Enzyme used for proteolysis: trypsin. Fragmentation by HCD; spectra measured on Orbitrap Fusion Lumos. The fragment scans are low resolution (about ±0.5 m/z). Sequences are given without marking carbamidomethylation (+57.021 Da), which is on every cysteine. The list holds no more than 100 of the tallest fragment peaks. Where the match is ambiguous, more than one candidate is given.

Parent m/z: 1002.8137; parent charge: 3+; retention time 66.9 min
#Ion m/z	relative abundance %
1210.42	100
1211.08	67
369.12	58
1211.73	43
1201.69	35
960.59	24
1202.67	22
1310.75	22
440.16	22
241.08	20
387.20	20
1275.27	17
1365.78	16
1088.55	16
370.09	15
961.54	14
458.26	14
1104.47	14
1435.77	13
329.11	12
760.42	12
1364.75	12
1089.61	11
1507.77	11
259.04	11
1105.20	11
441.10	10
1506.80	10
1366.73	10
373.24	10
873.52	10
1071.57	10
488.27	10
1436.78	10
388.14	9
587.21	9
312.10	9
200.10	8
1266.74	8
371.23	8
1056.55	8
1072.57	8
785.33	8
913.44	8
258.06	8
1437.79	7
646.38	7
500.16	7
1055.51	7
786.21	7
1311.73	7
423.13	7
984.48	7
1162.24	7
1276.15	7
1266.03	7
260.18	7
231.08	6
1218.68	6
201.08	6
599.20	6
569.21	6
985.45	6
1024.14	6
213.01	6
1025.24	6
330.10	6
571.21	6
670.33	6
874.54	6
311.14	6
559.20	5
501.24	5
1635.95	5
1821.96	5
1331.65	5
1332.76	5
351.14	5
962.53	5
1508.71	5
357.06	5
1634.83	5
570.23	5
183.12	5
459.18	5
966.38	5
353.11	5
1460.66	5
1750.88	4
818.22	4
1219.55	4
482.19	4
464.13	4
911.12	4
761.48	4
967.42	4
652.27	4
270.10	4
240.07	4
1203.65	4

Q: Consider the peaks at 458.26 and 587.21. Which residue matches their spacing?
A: The residue matching the gap of 128.95 is glutamate (E), residue mass 129.04.

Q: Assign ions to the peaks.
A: y3 +LLK 373.24 | y4 +D 488.27 | y6 +SA 646.38 | y7 +N 760.42 | y8 +L 873.52 | y9 +S 960.59 | y10 +T(fo) 1089.61 | y11 +L 1202.67 | y12 +Y 1365.78 | y13 +A 1436.78 | y14 +A 1507.77 | y16 +DK 1750.88 | y17 +A 1821.96 | y21^2 1104.47 | y22^2 +D 1162.24 | y23^2 +P 1210.42 | y24^2 +E 1275.27 | y25^2 +A 1310.75 | b2 +EE 259.04 | b3 +Q 387.20 | b4 +A 458.26 | b5 +E 587.21 | b19^2 1024.14 | y10-H2O 1071.57 | y23-H2O^2 1201.69 | b2-H2O 241.08 | b3-H2O 369.12 | b4-H2O 440.16 | b5-H2O 569.21 | a2 231.08 | b3-H2O 13C 370.09 | b4 13C 459.18 | y7 13C 761.48 | y8 13C 874.54 | y9 13C 961.54 | y11 13C 1203.65 | y12 13C 1366.73 | y13 13C 1437.79 | y14 13C 1508.71

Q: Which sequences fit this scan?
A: EEQAEPDGTEVADKAAYLT(fo)SLNSADLLK (very likely, 85%) / EEQAEPDGTEVADKAAYLTS(fo)LNSADLLK (long shot, 5%)
The fragments leave the site open.